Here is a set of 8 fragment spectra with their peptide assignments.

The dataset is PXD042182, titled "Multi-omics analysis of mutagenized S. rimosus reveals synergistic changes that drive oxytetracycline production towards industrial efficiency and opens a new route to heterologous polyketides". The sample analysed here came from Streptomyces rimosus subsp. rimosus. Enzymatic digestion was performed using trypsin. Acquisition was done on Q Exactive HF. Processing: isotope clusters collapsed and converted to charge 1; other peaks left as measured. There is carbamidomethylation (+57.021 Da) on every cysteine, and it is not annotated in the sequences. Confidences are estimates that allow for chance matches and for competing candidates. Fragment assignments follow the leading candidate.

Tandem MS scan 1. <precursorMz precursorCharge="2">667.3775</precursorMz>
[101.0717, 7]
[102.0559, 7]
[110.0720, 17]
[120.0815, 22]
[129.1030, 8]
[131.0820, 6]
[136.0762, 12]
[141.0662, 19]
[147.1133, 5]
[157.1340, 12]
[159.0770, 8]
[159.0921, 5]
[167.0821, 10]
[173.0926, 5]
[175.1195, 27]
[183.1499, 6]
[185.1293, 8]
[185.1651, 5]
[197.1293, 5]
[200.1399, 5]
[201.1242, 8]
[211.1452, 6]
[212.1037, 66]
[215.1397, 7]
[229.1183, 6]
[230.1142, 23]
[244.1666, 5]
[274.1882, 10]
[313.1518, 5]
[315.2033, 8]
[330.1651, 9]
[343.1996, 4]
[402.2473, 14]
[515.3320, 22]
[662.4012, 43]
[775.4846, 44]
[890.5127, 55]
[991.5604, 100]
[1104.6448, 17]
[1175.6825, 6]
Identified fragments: imm(Q) (101.07), imm(F) (120.08), a2 (131.08), b2-H2O (141.07), AL-CO internal (157.13), b2 (159.08), TA internal (173.09), y1 (175.12), AL internal (185.13), LT-H2O internal (197.13), DL-CO internal (201.12), b3-H2O (212.10), LT internal (215.14), DL internal (229.12), b3 (230.11), y2 (274.19), a4 (315.20), LTD internal (330.17), b4 (343.20), y3 (402.25), y4 (515.33), y5 (662.40), y6 (775.48), y7 (890.51), y8 (991.56), y9 (1104.64), y10 (1175.68)
Leading candidate: GTALTDLFLQVR
ID confidence: 0.99

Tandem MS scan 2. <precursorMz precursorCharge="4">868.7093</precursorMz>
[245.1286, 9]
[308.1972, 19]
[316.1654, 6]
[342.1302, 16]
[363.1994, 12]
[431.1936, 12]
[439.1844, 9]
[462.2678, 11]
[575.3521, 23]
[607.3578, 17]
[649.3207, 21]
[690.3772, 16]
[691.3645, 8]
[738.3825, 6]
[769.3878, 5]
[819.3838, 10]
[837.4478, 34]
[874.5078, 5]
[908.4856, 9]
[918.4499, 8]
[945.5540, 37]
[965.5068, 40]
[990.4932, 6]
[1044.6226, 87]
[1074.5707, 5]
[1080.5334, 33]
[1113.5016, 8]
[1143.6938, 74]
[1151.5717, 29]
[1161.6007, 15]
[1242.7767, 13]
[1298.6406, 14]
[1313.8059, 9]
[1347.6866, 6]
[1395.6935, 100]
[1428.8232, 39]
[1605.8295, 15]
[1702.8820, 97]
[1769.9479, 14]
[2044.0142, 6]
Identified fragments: PF internal (245.13), PPL internal (308.20), PFA internal (316.17), PDE internal (342.13), y3 (363.20), PFAD internal (431.19), PDEP internal (439.18), y4 (462.27), y5 (575.35), b6 (607.36), PDEPPL internal (649.32), y6 (690.38), y7 (837.45), y8 (908.49), b10 (945.55), y9 (965.51), b11 (1044.62), y10 (1080.53), b12 (1143.69), y11 (1151.57), y12 (1298.64), b14 (1313.81), y13 (1395.69), b15 (1428.82), y15 (1605.83), y16 (1702.88), b18 (1769.95), y19 (2044.01)
Leading candidate: ATALLHPLGAVVVADPDEPPLPFADGAFDLVTSR
ID confidence: 0.99

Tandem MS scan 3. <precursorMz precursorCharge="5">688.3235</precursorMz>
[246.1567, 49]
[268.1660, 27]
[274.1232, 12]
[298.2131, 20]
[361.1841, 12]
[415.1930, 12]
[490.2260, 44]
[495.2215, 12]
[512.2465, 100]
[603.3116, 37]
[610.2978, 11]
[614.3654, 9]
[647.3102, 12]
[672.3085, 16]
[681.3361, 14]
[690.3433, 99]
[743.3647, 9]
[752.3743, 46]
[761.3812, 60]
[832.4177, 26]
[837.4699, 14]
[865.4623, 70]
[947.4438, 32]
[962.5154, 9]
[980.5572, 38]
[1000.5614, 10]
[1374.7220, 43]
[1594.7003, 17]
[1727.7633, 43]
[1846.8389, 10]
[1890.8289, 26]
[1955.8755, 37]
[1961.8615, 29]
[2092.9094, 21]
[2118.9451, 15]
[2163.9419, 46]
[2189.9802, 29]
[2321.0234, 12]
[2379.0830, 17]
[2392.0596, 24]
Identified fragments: y2 (246.16), b3-H2O (268.17), AMA internal (274.12), y3 (361.18), y4 (490.23), y5 (603.31), y6 (690.34), y7-H2O (743.36), y7 (761.38), y8 (832.42), y9 (947.44)
Leading candidate: LTAMAYPEGHPYHHTPIGSMADLDAASLEDAR
ID confidence: 0.90

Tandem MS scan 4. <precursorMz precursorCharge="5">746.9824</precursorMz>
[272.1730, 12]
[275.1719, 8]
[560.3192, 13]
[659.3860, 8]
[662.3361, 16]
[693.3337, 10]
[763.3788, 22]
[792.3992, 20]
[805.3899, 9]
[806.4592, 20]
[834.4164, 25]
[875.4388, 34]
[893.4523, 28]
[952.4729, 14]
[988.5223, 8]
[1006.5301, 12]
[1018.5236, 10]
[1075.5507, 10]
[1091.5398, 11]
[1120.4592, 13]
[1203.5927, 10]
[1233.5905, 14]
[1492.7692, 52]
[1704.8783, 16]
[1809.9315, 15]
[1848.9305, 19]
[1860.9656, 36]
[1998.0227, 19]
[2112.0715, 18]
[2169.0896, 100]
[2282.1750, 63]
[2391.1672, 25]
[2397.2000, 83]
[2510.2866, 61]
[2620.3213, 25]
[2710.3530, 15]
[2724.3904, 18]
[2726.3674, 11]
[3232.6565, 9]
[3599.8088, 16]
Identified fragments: y3 (275.17), b6 (693.33), b7 (792.40), b8-H2O (875.44), b8 (893.45), b9-H2O (988.52), b9 (1006.53), b10-H2O (1075.55), b32(3+) (1091.54), y17 (1704.88), y19 (1860.97), y20 (1998.02), y22 (2112.07), y23 (2169.09), y24 (2282.18), y25 (2397.20), y26 (2510.29), y27-H2O (2620.32), y33 (3232.66), y36-H2O (3599.81)
Leading candidate: IQEQHGVTLSQLDIGGGHGVAYRPGEAAMDIAALGAK
ID confidence: 0.90

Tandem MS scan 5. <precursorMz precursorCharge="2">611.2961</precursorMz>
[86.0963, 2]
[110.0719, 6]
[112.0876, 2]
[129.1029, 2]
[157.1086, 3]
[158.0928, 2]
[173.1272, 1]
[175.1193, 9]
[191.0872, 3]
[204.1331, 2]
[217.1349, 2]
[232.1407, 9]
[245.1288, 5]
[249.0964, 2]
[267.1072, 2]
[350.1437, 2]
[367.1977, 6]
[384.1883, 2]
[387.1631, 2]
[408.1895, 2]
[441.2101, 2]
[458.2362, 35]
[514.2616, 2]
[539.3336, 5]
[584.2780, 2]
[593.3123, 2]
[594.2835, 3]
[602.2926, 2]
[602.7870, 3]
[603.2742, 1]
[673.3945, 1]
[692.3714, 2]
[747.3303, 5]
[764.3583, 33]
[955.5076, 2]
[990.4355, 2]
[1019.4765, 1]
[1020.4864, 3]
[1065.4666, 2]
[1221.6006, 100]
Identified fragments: imm(R-NH3) (112.09), y1-H2O (157.11), y1-NH3 (158.09), y1 (175.12), y2 (232.14), y4-NH3 (441.21), y4 (458.24), precursor-H2O(2+) (602.29), precursor-NH3(2+) (602.79), b6-NH3 (747.33), b6 (764.36)
Leading candidate: RVEYTDPEGR
ID confidence: 0.90

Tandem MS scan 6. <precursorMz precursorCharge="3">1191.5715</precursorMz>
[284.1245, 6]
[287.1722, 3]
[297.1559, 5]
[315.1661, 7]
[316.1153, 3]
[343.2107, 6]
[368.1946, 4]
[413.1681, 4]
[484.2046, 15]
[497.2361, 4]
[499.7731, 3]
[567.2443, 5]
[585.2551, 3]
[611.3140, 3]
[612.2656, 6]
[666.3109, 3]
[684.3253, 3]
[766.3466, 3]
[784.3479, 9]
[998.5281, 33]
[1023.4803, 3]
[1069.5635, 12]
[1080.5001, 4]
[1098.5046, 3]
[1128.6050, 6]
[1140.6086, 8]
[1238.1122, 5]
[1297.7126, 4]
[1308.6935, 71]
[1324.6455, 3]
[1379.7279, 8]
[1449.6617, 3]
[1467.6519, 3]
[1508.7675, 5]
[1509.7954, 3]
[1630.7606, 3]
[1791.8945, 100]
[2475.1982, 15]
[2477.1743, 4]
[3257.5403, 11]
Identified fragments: PAD internal (284.12), a4 (287.17), b4-H2O (297.16), b4 (315.17), AED internal (316.12), y3 (343.21), AAPQ internal (368.19), PADE internal (413.17), PAAED internal (484.20), PQAAE internal (497.24), y9(2+) (499.77), PAAEDT internal (585.26), b7 (611.31), PQAAED internal (612.27), y9 (998.53), y10 (1069.56), b12-H2O (1080.50), b12 (1098.50), y11 (1140.61), y25(2+) (1238.11), y13 (1308.69), y14 (1379.73), b16-NH3 (1449.66), y15 (1508.77), y18 (1791.89), y25 (2475.20)
Leading candidate: TAAAPQAAEDTAPAAEDTVPADEAPAAAPAEETKPAR
ID confidence: 0.90

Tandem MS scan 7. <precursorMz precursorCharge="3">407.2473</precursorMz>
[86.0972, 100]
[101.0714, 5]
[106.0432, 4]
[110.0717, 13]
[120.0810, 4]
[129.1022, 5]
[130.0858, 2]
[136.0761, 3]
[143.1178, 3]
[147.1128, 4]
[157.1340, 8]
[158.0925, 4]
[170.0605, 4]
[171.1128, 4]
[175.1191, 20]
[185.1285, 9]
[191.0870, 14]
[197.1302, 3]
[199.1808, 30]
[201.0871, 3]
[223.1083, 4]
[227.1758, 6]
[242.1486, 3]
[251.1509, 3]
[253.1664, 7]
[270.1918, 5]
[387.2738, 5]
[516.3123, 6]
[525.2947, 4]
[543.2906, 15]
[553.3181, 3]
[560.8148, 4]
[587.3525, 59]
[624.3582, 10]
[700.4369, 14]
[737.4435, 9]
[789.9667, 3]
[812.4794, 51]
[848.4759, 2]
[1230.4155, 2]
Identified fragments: imm(L/I) (86.10), imm(Q) (101.07), imm(H) (110.07), a2 (157.13), y1-NH3 (158.09), y1 (175.12), b2 (185.13), b3 (242.15), y4 (553.32), y5 (624.36), y6 (737.44), y7-NH3 (848.48)
Leading candidate: IAGIQIAHLQR
ID confidence: 0.99

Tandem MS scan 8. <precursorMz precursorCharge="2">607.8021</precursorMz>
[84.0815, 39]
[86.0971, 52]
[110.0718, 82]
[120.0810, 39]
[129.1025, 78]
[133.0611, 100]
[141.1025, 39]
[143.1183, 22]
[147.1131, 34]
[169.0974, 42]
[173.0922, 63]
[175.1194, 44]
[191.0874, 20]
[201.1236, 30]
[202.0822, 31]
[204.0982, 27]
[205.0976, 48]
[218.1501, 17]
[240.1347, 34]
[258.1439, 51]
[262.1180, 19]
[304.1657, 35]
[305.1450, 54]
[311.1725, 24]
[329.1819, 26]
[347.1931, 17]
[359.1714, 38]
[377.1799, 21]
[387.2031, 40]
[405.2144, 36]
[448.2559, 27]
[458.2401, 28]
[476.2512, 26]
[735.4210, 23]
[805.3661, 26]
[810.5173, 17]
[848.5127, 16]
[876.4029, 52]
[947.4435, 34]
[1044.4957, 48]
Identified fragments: imm(L/I) (86.10), a2 (143.12), y1 (175.12), y7 (805.37), y8 (876.40), y9 (947.44), y10 (1044.50)
Leading candidate: AVPAAGEDDLTR
ID confidence: 0.90